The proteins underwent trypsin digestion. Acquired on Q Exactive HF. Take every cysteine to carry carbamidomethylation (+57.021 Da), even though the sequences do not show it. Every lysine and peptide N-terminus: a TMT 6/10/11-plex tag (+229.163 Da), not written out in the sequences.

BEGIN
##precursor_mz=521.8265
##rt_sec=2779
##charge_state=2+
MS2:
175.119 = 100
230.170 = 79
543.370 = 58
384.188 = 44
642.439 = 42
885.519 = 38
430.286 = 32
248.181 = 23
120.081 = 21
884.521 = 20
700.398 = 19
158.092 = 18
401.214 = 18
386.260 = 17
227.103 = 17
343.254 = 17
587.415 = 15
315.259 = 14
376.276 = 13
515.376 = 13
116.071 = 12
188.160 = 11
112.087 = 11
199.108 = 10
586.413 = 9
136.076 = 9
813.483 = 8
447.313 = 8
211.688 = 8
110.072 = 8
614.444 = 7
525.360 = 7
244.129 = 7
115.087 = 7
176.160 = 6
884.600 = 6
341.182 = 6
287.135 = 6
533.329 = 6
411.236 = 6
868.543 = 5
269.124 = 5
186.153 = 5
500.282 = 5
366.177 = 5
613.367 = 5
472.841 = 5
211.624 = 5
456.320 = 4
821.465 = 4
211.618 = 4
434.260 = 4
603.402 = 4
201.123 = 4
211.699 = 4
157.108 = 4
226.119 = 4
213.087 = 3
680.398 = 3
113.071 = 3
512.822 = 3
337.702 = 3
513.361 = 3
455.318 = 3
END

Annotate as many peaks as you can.
  112.087 imm. R-17
  157.108 y1-18
  158.092 y1-17
  175.119 y1
  199.108 internal PE-28
  201.123 internal SL
  227.103 internal PE
  230.170 tag ion
  287.135 y2-17
  315.259 a1
  343.254 b1
  384.188 y3-17
  401.214 y3
  430.286 b2
  500.282 y4
  512.822 precursor-18^2+
  515.376 a3
  525.360 b3-18
  543.370 b3
  613.367 y5
  614.444 a4
  642.439 b4
  700.398 y6

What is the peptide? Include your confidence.
LSLVPER
Probability correct: 0.99

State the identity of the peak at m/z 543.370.
The peak at m/z 543.370 belongs to b3, i.e. the first 3 residues (LSL), charge 1+.

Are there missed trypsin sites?
Zero missed sites.

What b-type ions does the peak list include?
b1, b2, b3 and b4.